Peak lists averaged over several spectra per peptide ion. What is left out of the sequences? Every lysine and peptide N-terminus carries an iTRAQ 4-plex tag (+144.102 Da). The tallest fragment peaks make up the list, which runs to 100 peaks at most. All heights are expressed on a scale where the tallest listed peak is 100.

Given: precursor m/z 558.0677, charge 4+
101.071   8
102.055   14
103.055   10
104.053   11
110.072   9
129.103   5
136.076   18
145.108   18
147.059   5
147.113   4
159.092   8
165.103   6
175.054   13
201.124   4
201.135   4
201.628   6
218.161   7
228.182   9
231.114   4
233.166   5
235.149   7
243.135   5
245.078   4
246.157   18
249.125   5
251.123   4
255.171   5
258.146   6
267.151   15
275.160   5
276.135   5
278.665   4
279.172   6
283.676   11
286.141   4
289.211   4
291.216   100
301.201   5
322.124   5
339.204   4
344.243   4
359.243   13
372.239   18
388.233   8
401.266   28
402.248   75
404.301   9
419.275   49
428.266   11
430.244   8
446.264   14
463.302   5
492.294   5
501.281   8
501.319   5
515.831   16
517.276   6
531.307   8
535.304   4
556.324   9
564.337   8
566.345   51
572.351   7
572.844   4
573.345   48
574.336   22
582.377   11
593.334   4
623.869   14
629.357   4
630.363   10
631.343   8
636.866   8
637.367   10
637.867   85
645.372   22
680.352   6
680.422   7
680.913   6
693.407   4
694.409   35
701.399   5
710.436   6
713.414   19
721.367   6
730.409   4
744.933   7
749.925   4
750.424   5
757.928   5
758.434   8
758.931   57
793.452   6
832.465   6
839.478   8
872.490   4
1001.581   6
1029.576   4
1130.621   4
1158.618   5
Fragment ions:
y1: 291.216
y2: 419.275
y3: 566.345
y3++: 283.676
y4: 713.414
b1: 246.157
b2: 359.243
b4: 574.336
b5: 645.372
b7++: 515.831
b8++: 573.345
b9++: 637.867
b10++: 694.409
b11++: 758.931
b12++: 832.465
y2-H2O: 401.266
y2-NH3: 402.248
y2-NH3++: 201.628
y3-NH3++: 275.160
b3-H2O: 428.266
b4-H2O: 556.324
b8-H2O++: 564.337
b9-NH3++: 629.357
b11-H2O++: 749.925
b11-NH3++: 750.424
a1: 218.161
int(IS): 201.124
int(EL): 243.135
int(DE): 245.078
int(FQ): 276.135
int(KD): 388.233
int(LKD): 501.319
int(KDE): 517.276
int(ALKD): 572.351
int(LKDE): 630.363
imm(Q): 101.071
imm(E): 102.055
cleaved tag: 145.108
Match: TISQALKDELEFFQK, 0.99
PTMs: only the fixed ones
Chemical formula: C94[13C]9H165N22[15N]3O29
Share of listed intensity explained: 65%

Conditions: This sample is of Plasmodium falciparum origin. Precursors were fragmented using HCD.